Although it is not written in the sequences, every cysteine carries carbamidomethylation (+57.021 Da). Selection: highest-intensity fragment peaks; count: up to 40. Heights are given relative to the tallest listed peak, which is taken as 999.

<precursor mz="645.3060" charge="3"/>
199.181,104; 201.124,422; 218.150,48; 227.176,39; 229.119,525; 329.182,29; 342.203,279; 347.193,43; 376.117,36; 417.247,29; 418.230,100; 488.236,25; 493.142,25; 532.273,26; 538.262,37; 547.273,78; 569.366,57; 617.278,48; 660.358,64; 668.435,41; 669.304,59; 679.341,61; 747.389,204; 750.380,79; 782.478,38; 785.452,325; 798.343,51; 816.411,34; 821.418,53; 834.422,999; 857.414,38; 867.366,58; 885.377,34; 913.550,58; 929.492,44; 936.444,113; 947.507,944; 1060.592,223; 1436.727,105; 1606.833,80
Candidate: HAVTEMESLDAAFDELR
Conf.: 90%
PTMs: none; Precursor mass error: +3.8 ppm; Explained intensity: 11%; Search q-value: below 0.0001; Stretches of unproven order: H1-E5, E15-R17
Fragment annotation: 417.247 -> y3, 532.273 -> y4, 538.262 -> b5, 669.304 -> b6, 679.341 -> y5, 750.380 -> y6, 798.343 -> b7, 821.418 -> y7, 867.366 -> b8-18, 885.377 -> b8, 936.444 -> y8
Probably co-isolated: DLIISSLEAEAK, 2+, precursor 644.85. Ions: 218.150 -> y2, 229.119 -> b2, 342.203 -> b3, 347.193 -> y3, 418.230 -> y4, 547.273 -> y5, 660.358 -> y6, 747.389 -> y7, 834.422 -> y8, 947.507 -> y9, 1060.592 -> y10

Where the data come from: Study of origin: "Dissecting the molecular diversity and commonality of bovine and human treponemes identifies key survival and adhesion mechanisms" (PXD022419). Sample conditions: organism: Treponema phagedenis; material: cell pellet. Proteins were digested with trypsin. Instrument of acquisition: Q Exactive.